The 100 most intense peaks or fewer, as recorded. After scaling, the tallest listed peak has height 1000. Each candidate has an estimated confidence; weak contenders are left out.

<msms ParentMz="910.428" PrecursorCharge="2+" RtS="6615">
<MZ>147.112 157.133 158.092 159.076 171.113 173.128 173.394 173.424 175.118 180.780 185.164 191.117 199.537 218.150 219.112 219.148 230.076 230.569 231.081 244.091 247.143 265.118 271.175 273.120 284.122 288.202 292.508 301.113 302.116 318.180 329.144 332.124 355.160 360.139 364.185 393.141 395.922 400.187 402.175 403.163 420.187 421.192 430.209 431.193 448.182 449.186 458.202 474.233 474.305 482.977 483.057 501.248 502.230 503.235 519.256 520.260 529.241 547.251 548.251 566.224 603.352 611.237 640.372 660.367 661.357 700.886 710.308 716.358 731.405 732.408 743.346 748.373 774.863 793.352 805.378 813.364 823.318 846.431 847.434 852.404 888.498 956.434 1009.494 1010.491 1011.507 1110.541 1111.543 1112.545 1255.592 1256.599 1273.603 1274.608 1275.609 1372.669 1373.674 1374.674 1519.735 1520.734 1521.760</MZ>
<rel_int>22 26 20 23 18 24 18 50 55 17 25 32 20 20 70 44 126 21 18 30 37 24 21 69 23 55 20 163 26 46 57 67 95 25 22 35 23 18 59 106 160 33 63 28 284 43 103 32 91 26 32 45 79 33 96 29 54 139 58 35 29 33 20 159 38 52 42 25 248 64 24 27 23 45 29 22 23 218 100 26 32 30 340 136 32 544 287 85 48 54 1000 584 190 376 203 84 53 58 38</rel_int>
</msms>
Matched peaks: 1273.603: y11; 1274.608: y11 M+1; 1110.541: y10; 1372.669: y12; 1009.494: y9; 1111.543: y10 M+1; 448.182: b5; 731.405: y7; 846.431: y8; 1373.674: y12 M+1; 1275.609: y11 M+2; 301.113: b4; 420.187: a5; 660.367: y6; 547.251: b6; 1010.491: y9 M+1; 230.076: b3; 847.434: y8 M+1; 519.256: a6; 474.305: y4; 1112.545: y10 M+2; 1374.674: y12 M+2; 219.112: AF internal; 273.120: a4; 732.408: y7 M+1; 1520.734: y13 M+1; 548.251: b6 M+1; 288.202: y2; 175.118: y1; 529.241: b6-H2O; 1256.599: y11-H2O M+1; 1519.735: y13; 1255.592: y11-H2O; 318.180: AFV internal; 793.352: b8-H2O; 219.148: FV-CO internal; 449.186: b5 M+1; 710.308: b7; 247.143: FV internal; 421.192: a5 M+1; 191.117: AF-CO internal; 244.091: GDA internal; 603.352: y5; 520.260: a6 M+1; 302.116: b4 M+1; 265.118: YT internal; 364.185: VYT internal; 271.175: y2-NH3; 158.092: y1-NH3; 231.081: b3 M+1
Candidates, best first: {"GGDAFVYTYDAGESVIR": "99%"}
Modified residues: none | Formula: C81H118N20O28 | Explained intensity: 79% | Bond coverage: 13 of 16 | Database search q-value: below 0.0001 | Taxon: [Clostridium] asparagiforme | Residues whose order the peaks leave open: G1-D3, S14-V15

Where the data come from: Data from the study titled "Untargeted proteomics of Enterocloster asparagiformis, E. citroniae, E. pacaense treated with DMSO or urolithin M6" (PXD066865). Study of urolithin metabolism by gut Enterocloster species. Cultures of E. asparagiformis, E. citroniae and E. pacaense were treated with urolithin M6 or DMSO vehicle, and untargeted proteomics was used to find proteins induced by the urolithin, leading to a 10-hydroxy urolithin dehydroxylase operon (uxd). Recorded for this sample: material: cell lysate; treatment: vehicle (DMSO); time: 4 h. The sample was digested using trypsin. Mass spectrometer: Orbitrap Fusion.